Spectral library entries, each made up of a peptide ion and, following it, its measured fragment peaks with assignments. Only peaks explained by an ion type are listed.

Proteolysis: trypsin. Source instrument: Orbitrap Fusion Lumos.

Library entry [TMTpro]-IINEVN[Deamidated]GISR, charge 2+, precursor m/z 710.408
175.119 | 6 (y1+)
245.124 | 5 (y2-NH3+)
262.150 | 2 (y2+)
305.214 | 5 (tag ion)
357.177 | 1 (INE internal)
375.234 | 1 (y3+)
390.303 | 8 (a1+)
414.245 | 2 (y4-H2O+)
415.230 | 3 (y4-NH3+)
418.298 | 19 (b1+)
432.256 | 100 (y4+)
503.388 | 1 (a2+)
529.272 | 5 (y5-H2O+)
530.255 | 5 (y5-NH3+)
531.382 | 8 (b2+)
547.283 | 25 (y5+)
645.425 | 5 (b3+)
646.351 | 10 (y6+)
701.406 | 4 (precursor-H2O++)
701.897 | 3 (precursor-NH3++)
746.473 | 2 (a4+)
774.467 | 14 (b4+)
775.391 | 1 (y7+)
845.541 | 2 (a5+)
872.412 | 2 (y8-NH3+)
873.535 | 7 (b5+)
889.436 | 5 (y8+)
971.539 | 1 (b6-NH3+)
988.562 | 15 (b6+)
1002.519 | 12 (y9+)
1045.584 | 4 (b7+)
1158.674 | 1 (b8+)
Certainty: 0.99

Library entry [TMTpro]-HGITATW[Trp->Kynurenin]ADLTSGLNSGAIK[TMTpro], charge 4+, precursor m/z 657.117
202.082 | 4 (NS internal)
259.103 | 4 (NSG internal)
282.705 | 4 (y2++)
305.214 | 16 (tag ion)
306.692 | 6 (b3++)
348.211 | 15 (b4-H2O++)
357.216 | 9 (b4++)
381.245 | 8 (y5-H2O++)
383.729 | 10 (b5-H2O++)
392.732 | 10 (b5++)
434.255 | 17 (b6-H2O++)
442.273 | 12 (b1+)
443.254 | 9 (b6++)
451.319 | 100 (y1+)
499.293 | 16 (b2+)
529.291 | 5 (b7-H2O++)
538.296 | 12 (b7++)
564.403 | 40 (y2+)
573.813 | 6 (b8++)
612.378 | 14 (b3+)
631.327 | 33 (b9++)
687.869 | 10 (b10++)
692.460 | 18 (y4+)
713.424 | 8 (b4+)
738.390 | 5 (b11++)
761.481 | 22 (y5-H2O+)
779.491 | 6 (y5+)
784.462 | 9 (b5+)
801.413 | 8 (b13-H2O++)
876.510 | 5 (y6-NH3+)
885.510 | 7 (b6+)
Certainty: 0.90